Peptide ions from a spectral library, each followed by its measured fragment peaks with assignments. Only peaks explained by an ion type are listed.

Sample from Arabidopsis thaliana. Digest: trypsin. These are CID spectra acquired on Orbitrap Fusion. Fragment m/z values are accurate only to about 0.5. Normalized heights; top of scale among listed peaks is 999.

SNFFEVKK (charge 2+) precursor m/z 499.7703
(185.19,88) <b2-NH3+>, (202.00,321) <b2+>, (257.11,78) <y2-H2O+>, (349.09,125) <b3+>, (374.32,115) <y3+>
(491.19,999) <parent-H2O++>, (650.41,378) <y5+>, (651.31,123) <y5+ isotope>, (707.26,71) <b6-NH3+>, (797.54,791) <y6+>
(798.52,195) <y6+ isotope>, (834.32,77) <b7-H2O+>
Assignment confidence: fairly high, 95%

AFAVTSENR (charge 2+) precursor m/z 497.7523
(191.17,143) <a2+>, (219.08,257) <b2+>, (289.30,80) <y2+>, (290.02,135) <b3+>, (389.14,322) <b4+>
(418.33,141) <y3+>, (462.24,109) <y8++ or a5+>, (488.78,804) <parent-H2O++>, (505.21,164) <y4+>, (606.29,999) <y5+>
(705.42,352) <y6+>, (776.39,592) <y7+>
Assignment confidence: high, 99%

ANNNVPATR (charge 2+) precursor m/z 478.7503
(414.11,122) <b4+>, (426.22,117) <y4-H2O+>, (443.29,140) <y8++>, (444.15,999) <y4+>, (469.62,347) <parent-H2O++>
(496.15,238) <b5-NH3+>, (513.20,296) <b5+>, (514.04,34) <b5+ isotope>, (543.51,89) <y5+>, (657.39,67) <y6+>
(771.29,42) <y7+>
Assignment confidence: high, 99%

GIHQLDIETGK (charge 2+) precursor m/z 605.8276
(290.05,144) <b3-H2O+>, (305.24,92) <y3+>, (308.25,106) <b3+>, (436.24,80) <b4+>, (520.73,999) <y9++>
(547.32,101) <y5+>, (549.24,292) <b5+>, (596.75,512) <parent-H2O++>, (662.40,118) <y6+>, (664.27,79) <b6+>
(775.40,165) <y7+>, (776.51,88) <y7+ isotope>, (903.52,345) <y8+>
Assignment confidence: high, 99%